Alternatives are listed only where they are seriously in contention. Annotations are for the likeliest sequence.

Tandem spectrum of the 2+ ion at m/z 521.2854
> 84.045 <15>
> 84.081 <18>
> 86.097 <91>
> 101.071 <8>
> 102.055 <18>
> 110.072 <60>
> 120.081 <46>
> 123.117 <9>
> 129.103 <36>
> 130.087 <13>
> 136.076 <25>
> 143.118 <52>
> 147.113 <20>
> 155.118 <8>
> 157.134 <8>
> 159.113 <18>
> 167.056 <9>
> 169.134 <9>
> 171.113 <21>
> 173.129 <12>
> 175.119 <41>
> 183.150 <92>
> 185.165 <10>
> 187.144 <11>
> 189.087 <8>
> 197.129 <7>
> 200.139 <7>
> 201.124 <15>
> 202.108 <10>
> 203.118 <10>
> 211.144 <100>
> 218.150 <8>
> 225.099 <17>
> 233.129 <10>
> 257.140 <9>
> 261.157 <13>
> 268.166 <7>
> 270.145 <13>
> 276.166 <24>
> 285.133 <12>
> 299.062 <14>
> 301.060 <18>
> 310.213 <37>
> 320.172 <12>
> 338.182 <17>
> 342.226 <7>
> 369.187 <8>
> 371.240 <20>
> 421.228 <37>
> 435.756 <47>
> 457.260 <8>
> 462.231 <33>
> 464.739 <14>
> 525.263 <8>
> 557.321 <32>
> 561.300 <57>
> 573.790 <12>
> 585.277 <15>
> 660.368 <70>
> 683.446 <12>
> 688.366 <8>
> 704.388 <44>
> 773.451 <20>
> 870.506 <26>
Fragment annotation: y1 = 175.119, y3 = 371.240, y4 = 557.321, y5 = 704.388, y6²⁺ = 421.228, y7²⁺ = 464.739, b2 = 201.124, b3 = 338.182, b3-H2O = 320.172, a2 = 173.129, imm(L/I) = 86.097, imm(H) = 110.072, imm(F) = 120.081
Candidate: LSHFWPVR
Probability: 99%
Mods: none; Molecular formula: C51H72N14O10; Theoretical neutral mass: 1040.5556 Da; Intensity explained: 29%; Bonds covered: 6 of 7; Protein: H(+)-transporting two-sector ATPase (Esi_0165_0035, D8LGA9); Residues: 209-216; Organism: Ectocarpus siliculosus; Measured neutral mass: 1040.556 Da; Order not fixed by the main ion series: P6-V7
Likely co-fragmented peptide: AVPLVVGETR [z=2] - b2 = 171.113, b3 = 268.166, y2 = 276.166, y4 = 462.231, y5 = 561.300, y6 = 660.368, y7 = 773.451, y8 = 870.506

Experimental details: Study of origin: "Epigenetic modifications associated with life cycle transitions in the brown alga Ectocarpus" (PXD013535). Biological source: Ectocarpus siliculosus. Digestion enzyme: trypsin. MS instrument: Q Exactive HF-X | fragmentation: HCD.